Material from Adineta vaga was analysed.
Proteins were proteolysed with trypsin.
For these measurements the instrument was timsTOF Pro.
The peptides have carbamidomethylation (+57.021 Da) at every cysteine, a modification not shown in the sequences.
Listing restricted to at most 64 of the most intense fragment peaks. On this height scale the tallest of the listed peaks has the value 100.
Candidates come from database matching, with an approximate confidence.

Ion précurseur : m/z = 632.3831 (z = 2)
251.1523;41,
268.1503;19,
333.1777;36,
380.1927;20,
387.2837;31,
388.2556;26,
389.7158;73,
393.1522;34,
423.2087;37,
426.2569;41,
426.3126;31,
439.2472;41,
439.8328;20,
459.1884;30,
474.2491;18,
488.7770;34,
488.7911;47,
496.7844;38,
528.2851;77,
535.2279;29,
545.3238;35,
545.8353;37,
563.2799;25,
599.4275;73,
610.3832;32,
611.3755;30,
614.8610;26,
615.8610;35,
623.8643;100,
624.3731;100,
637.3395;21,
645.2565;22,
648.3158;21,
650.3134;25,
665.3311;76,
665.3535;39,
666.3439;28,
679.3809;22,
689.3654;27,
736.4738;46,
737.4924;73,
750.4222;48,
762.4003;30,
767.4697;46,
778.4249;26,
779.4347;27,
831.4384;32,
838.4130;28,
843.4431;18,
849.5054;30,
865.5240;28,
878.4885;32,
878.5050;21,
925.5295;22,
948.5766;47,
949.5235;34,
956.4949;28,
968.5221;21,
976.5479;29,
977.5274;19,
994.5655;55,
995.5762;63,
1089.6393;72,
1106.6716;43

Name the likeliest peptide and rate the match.
LREEHIVVLR
Confidence in the match: 99%
Alternative assignments: none

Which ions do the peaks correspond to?
parent-NH3++ 623.8643, b4+ 528.2851, b5+ 665.3311, b6++ 389.7158, y5+ 599.4275, b9+ 1089.6393, y8+ 13C 995.5762, y8+ 994.5655, a6+ 750.4222, y6+ 736.4738, b7++ 439.2472, b5++ 333.1777, b9++ 545.3238, b8++ 488.7770, b8+ 976.5479, y7+ 865.5240, b6+ 778.4249, b5-NH3+ 648.3158, a5+ 637.3395, int. EHI 380.1927, y8-NH3+ 977.5274